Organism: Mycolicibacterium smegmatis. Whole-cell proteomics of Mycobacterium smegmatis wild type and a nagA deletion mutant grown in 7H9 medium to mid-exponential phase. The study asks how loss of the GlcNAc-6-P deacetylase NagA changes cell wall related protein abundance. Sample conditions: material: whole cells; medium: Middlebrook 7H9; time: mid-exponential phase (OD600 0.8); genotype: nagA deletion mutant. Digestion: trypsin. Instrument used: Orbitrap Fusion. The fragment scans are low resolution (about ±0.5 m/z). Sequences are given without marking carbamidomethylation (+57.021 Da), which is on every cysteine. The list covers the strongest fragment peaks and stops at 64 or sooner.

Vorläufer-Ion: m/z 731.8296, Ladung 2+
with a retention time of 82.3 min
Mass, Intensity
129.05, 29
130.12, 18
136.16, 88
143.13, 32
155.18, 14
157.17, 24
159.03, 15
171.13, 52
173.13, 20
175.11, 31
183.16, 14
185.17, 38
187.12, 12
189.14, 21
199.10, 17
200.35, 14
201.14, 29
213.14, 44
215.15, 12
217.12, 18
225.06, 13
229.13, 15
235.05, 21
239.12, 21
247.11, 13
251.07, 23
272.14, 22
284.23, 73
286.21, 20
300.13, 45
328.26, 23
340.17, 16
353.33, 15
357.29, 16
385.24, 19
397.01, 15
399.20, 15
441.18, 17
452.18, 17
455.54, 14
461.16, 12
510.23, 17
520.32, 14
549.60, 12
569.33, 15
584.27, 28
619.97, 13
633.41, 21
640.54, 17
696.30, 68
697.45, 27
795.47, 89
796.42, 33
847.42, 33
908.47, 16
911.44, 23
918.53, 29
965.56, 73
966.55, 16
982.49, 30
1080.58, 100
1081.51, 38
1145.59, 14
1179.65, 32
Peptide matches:
* TSEYADVLDM(+15.99)FR | 99%
Modifications: oxidation on M10 | Precursor error: +0.0 ppm | Cleavages seen: 7 of 11 | Protein match: RNA polymerase sigma-F factor (MSMEG_1804, A0QTD8) | Residues: 2-13 | Order taken from the database: T1-S2, V7-L8, D9-F11
Fragment matches: 136.16 (imm. Y) | 171.13 (b2-H2O) | 300.13 (b3-H2O) | 796.42 (y6) | 175.11 (y1) | 982.49 (y8) | 584.27 (y4) | 157.17 (y1-H2O) | 911.44 (y7) | 189.14 (b2) | 452.18 (y3-NH3) | 1145.59 (y9)